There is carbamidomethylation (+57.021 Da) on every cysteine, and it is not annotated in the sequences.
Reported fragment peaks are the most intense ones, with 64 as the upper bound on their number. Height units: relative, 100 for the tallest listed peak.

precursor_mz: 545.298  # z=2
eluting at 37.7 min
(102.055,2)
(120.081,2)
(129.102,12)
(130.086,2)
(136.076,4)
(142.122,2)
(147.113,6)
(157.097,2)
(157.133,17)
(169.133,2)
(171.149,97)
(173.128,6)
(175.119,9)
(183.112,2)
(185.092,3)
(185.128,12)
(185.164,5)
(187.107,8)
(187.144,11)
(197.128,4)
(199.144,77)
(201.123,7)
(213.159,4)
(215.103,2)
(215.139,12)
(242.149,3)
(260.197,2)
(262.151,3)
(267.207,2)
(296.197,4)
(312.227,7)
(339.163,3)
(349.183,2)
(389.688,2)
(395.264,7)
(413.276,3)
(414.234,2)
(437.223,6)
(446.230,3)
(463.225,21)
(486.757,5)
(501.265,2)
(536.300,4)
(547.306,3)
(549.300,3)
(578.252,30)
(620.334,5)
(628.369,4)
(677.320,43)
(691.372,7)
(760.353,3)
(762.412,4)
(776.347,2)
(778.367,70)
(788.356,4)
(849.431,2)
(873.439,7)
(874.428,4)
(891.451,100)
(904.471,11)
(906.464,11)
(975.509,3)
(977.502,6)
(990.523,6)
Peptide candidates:
  VVLTVDNSSR | 99%
PTMs: none
Molecular formula: C45H80N14O17
Theoretical neutral mass: 1088.5826 Da
Matched intensity: 79%
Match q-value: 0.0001
Stretches of unproven order: none
Identified fragments:
171.149	a2
173.128	internal TV-CO
175.119	y1
183.112	internal TV-H2O
185.164	internal VL-CO
187.107	internal VD-CO
187.144	internal LT-CO
197.128	internal LT-H2O
199.144	b2
201.123	internal TV
213.159	internal VL
215.103	internal VD
215.139	internal LT
262.151	y2
312.227	b3
339.163	y6^2
349.183	y3
389.688	y7^2
395.264	b4-H2O
413.276	b4
437.223	y8-H2O^2
446.230	y8^2
463.225	y4
486.757	y9-H2O^2
578.252	y5
677.320	y6
760.353	y7-H2O
778.367	y7
873.439	y8-H2O
874.428	y8-NH3
891.451	y8
990.523	y9
Further peaks fit a co-eluting peptide: IAGSAAATATTR (2+, m/z 545.80): b2 185.128, b3 242.149, y5 549.300, y6 620.334, y7 691.372, y8 762.412, y10 906.464, y11 977.502

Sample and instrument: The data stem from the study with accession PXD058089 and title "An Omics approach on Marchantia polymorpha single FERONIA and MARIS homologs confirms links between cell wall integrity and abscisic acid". Taxonomy: Marchantia polymorpha. Recorded for this sample: run type: fraction series; material: thallus with rhizoids; pooled conditions: Tak-1, Tak-2, Mpfer-1, Mpmri-1; extract: strong cation exchange fractionation; fraction: SCX fraction 5. Enzyme used for proteolysis: trypsin. Fragmentation by HCD; spectra measured on Q Exactive Plus.